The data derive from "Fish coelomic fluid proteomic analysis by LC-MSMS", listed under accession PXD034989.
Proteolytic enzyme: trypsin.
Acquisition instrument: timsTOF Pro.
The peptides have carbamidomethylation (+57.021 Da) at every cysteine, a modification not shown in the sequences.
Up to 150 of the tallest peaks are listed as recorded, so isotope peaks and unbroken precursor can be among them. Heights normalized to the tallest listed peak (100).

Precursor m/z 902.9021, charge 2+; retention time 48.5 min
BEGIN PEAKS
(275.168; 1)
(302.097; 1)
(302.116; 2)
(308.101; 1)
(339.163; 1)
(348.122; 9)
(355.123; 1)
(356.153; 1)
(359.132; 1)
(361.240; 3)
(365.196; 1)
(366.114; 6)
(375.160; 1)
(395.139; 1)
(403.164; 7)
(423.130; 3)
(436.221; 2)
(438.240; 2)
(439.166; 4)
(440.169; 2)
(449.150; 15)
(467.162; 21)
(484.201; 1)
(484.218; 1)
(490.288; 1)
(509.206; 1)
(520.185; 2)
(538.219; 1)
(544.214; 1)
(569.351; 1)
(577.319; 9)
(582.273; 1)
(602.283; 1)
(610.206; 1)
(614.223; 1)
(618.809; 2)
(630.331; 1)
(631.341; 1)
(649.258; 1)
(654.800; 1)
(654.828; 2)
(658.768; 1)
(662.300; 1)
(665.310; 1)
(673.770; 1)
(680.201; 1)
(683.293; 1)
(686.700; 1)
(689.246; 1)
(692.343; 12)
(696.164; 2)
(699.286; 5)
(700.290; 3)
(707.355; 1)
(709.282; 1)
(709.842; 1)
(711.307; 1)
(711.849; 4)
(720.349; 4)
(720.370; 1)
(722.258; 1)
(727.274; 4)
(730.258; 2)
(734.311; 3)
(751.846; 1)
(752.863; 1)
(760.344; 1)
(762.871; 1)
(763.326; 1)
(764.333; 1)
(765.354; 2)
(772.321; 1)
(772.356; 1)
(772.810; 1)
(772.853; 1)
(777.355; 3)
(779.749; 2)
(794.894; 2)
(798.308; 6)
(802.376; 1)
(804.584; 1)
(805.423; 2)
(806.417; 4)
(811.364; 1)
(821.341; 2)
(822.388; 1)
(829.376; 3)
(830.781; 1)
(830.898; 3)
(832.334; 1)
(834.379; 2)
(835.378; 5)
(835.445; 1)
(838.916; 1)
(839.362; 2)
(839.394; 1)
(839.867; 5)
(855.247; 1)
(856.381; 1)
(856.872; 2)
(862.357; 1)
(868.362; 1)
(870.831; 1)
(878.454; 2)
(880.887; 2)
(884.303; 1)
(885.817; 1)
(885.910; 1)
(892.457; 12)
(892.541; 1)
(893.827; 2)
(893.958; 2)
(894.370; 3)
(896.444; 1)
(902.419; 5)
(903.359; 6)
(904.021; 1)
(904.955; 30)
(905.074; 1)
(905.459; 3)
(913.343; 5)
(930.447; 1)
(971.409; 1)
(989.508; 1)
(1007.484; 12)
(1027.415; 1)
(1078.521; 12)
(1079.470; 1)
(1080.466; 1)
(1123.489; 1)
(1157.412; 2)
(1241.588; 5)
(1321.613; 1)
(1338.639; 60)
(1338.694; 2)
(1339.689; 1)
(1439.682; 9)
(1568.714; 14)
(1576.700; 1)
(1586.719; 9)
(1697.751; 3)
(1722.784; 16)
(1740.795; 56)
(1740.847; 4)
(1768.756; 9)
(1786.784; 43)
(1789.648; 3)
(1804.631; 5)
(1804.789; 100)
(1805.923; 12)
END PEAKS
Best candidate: M[+15.9949]AM[+15.9949]TPYADSLDSETLK - 99%
Modifications: oxidation on M1 and oxidation on M3
Molecular formula: C75H121N17O30S2
Calculated monoisotopic mass: 1803.7907 Da
Backbone bonds with an ion: 13 of 15
Stretches of unproven order: T14-K16
Fragment matches: 302.116: b3-CH4SO, 361.240: y3, 366.114: b3, 403.164: b4-CH4SO, 439.166: a4, 440.169: a4 iso1, 449.150: b4-H2O, 467.162: b4, 490.288: y4, 509.206: int(M[+15.9949]TPY), 577.319: y5, 692.343: y6, 699.286: a6, 700.290: a6 iso1, 720.349: y13 2+, 727.274: b6, 734.311: b7-CH4SO, 798.308: b7, 805.423: y7, 829.376: y15 2+, 892.457: y8, 894.370: precursor-NH3 2+, 913.343: b8, 1007.484: y9, 1078.521: y10, 1241.588: y11, 1321.613: y12-NH3, 1338.639: y12, 1439.682: y13, 1568.714: y14-H2O, 1586.719: y14, 1804.789: precursor